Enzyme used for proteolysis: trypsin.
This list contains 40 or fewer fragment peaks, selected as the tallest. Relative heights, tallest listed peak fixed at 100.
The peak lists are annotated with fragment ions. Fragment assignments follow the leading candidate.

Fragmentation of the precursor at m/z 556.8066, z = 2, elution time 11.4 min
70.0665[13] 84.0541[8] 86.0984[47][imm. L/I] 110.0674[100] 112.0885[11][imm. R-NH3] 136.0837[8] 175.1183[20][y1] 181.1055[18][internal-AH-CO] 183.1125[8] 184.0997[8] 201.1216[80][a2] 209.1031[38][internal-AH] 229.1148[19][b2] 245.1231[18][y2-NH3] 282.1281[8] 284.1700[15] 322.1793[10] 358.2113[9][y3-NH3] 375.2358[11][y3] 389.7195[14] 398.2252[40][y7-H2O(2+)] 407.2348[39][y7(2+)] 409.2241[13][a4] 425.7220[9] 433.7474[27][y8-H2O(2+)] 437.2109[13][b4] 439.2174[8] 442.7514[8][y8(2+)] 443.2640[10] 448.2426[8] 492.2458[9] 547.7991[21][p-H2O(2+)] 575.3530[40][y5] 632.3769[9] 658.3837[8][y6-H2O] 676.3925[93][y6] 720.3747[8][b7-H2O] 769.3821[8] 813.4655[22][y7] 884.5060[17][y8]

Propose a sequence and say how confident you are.
* DIAHTSLLSR (0.99)

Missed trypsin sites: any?
None present.

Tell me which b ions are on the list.
b2 and b4.

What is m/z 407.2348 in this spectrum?
The ion y7(2+) accounts for m/z 407.2348: the last 7 residues (HTSLLSR), charge 2+.